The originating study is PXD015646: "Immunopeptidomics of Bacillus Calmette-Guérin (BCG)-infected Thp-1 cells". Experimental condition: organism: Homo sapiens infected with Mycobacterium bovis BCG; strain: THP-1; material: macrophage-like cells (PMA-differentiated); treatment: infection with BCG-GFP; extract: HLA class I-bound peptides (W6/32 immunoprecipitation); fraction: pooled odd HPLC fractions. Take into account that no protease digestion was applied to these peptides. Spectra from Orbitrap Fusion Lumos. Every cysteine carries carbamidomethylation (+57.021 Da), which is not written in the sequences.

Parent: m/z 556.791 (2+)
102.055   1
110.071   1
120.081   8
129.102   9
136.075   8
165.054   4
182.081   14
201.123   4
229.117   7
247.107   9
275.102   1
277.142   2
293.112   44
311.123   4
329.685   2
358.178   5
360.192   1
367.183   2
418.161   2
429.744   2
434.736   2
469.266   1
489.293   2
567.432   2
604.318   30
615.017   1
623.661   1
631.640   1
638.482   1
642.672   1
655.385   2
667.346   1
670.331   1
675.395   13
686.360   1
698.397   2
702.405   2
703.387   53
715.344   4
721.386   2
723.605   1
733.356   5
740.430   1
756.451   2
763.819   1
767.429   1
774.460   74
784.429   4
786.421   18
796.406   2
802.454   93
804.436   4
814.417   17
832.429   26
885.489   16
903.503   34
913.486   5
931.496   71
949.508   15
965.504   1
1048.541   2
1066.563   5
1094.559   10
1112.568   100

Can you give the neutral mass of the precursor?
Applying (m/z − 1.00728) × 2 yields 1111.567 Da.

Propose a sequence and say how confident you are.
FGRKDVVEY
How sure: 99%

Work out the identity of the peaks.
182.081  y1
311.123  y2
965.504  y8
489.293  b4
604.318  b5
703.387  b6
802.454  b7
931.496  b8
293.112  y2-H2O
686.360  b6-NH3
913.486  b8-H2O
675.395  a6
774.460  a7
903.503  a8
1112.568  precursor
201.123  internal-VE-CO
229.117  internal-VE
102.055  imm(E)
120.081  imm(F)
136.075  imm(Y)

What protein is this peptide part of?
Poly [ADP-ribose] polymerase tankyrase-2 (TNKS2, Q9H2K2, Homo sapiens), residues 68 to 76.

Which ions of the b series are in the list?
b4, b5, b6, b7 and b8.

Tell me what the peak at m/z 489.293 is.
m/z 489.293, ion b4, the first 4 residues (FGRK), charge 1+.